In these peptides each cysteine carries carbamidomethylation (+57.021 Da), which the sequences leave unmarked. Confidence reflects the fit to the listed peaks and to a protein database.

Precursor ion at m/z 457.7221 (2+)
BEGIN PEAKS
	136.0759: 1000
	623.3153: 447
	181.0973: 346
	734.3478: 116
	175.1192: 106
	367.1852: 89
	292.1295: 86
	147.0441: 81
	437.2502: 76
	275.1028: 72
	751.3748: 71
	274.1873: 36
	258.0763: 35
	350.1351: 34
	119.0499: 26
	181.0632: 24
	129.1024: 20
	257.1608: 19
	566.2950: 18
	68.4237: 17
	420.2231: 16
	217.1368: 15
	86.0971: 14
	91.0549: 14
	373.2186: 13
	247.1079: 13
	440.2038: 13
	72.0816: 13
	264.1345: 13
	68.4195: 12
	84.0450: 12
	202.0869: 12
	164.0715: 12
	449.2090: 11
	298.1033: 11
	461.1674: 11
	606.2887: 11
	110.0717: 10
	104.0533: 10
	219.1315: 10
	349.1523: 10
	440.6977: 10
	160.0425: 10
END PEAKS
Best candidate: YQGEYVR - almost certain, 99%
Formula: C41H59N11O13 | Precursor error: +0.3 ppm | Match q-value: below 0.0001 | From protein: Large ribosomal subunit protein uL6 (rplF, Q99S36) | Observed mass: 913.430 Da
Fragment annotation: 175.1192 y1 | 274.1873 y2 | 437.2502 y3 | 566.2950 y4 | 623.3153 y5 | 751.3748 y6 | 292.1295 b2 | 349.1523 b3 | 257.1608 y2-NH3 | 420.2231 y3-NH3 | 606.2887 y5-NH3 | 734.3478 y6-NH3 | 367.1852 y6-H2O++ | 275.1028 b2-NH3 | 461.1674 b4-NH3 | 264.1345 a2 | 449.2090 prec-NH3++ | 350.1351 internal GEY | 72.0816 V immonium | 84.0450 E-H2O immonium | 136.0759 Y immonium

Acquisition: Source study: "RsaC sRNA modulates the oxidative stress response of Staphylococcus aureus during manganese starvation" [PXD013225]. Material from Staphylococcus aureus was analysed. The sample: material: cytoplasmic proteins; method: label-free nanoLC-MS/MS. The digest was prepared with trypsin.